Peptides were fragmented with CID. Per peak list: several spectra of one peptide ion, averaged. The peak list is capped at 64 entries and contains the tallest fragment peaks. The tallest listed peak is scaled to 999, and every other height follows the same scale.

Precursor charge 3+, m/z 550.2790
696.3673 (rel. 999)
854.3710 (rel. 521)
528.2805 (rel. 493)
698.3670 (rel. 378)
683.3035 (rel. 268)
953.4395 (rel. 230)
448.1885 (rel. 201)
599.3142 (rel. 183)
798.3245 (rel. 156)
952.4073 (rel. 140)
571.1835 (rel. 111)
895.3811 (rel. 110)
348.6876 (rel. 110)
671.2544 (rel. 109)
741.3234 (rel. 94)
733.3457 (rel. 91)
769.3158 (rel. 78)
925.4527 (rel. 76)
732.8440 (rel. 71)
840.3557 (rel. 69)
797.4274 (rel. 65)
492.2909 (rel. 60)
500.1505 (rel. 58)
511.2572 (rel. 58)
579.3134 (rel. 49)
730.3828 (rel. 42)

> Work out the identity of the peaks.
696.3673  y6
854.3710  b8
528.2805  y4
683.3035  y12 2+
953.4395  b9
599.3142  y5
348.6876  y6 2+
733.3457  y13 2+ M+1
925.4527  a9
732.8440  y13 2+
492.2909  b5
500.1505  internal HSC[Carbamidomethyl]D
511.2572  y4-NH3
579.3134  b6

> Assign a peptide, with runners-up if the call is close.
#1 AIVAHSC[Carbamidomethyl]DVPAPQQR (secure)

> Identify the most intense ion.
m/z: 696.3673 | Ion: y6 | Description: the last 6 residues (PAPQQR), charge 1+

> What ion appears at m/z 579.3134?
m/z 579.3134 is assigned as b6, that is, the first 6 residues (AIVAHS), charge 1+.